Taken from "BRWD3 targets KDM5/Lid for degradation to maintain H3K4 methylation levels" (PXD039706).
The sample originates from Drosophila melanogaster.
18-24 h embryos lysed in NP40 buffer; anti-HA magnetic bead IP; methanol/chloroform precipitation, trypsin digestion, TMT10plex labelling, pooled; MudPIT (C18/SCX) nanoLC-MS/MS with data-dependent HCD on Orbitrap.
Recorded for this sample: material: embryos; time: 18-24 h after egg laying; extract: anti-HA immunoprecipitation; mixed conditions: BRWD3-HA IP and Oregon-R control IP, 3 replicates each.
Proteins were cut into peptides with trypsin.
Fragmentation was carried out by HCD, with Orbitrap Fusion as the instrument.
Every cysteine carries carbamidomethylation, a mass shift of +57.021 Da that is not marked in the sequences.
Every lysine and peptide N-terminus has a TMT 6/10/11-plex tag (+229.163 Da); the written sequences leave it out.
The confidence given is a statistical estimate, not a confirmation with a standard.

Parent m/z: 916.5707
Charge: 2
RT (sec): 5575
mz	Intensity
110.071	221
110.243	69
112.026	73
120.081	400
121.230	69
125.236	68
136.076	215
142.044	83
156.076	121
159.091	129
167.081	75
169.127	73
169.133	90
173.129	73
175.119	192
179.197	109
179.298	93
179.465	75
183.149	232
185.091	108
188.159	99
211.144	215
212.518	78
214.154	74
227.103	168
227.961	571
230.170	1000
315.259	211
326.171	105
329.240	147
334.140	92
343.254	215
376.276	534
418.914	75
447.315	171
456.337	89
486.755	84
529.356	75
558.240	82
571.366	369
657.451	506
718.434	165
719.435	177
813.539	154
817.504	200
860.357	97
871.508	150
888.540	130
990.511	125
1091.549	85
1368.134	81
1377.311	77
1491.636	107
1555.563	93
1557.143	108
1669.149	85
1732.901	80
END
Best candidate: ILDFVATSVPIAK - 99%
PTMs: only the fixed ones; Elemental formula: C81[13C]8H148N16[15N]2O22; Theoretical neutral mass: 1831.1225 Da; Cleavages seen: 9 of 12; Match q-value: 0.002; Species: Drosophila melanogaster; Observed mass: 1831.127 Da; Order not shown by the fragments: T7-V9, P10-I11
Marked peaks:
| m/z | ion |
|---|---|
| 376.276 | y1 |
| 447.315 | y2 |
| 657.451 | y4 |
| 343.254 | b1 |
| 456.337 | b2 |
| 571.366 | b3 |
| 718.434 | b4 |
| 817.504 | b5 |
| 888.540 | b6 |
| 315.259 | a1 |
| 120.081 | imm. F |
| 230.170 | tag ion |